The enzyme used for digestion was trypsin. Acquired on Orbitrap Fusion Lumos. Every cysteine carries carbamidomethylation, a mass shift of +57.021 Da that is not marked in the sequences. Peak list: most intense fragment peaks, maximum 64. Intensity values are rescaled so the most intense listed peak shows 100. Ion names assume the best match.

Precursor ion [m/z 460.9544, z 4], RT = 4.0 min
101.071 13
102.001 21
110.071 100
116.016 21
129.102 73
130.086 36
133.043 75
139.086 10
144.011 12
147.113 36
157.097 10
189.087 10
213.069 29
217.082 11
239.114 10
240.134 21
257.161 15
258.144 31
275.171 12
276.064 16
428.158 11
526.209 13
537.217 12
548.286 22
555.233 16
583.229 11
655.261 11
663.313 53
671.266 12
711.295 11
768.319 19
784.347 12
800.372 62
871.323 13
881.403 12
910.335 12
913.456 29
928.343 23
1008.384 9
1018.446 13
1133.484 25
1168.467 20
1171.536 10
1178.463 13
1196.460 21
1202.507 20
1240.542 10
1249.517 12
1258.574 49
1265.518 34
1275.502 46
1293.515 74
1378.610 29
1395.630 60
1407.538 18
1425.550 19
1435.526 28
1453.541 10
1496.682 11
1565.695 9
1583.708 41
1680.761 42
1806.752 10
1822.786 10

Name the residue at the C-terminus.
Lysine (K)

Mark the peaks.
147.113 y(1)+, 275.171 y(2)+, 548.286 y(4)+, 663.313 y(5)+, 800.372 y(6)+, 913.456 y(7)+, 1171.536 y(9)+, 1258.574 y(10)+, 1395.630 y(11)+, 1496.682 y(12)+, 1583.708 y(13)+, 1680.761 y(14)+, 583.229 b(5)+, 928.343 b(8)+, 1293.515 b(11)+, 1453.541 b(12)+, 129.102 y(1)-H2O+, 130.086 y(1)-NH3+, 257.161 y(2)-H2O+, 258.144 y(2)-NH3+, 1378.610 y(11)-NH3+, 1565.695 y(13)-H2O+, 428.158 b(4)-H2O+, 910.335 b(8)-H2O+, 1275.502 b(11)-H2O+, 1435.526 b(12)-H2O+, 133.043 a(1)+, 555.233 a(5)+, 1265.518 a(11)+, 1425.550 a(12)+, 189.087 internal-ST, 217.082 internal-SE, 239.114 internal-TH, 276.064 internal-DC, 526.209 internal-LHDC, 101.071 immonium Q, 110.071 immonium H

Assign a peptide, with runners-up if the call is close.
1. CPSTHSEELHDCIQK - 99%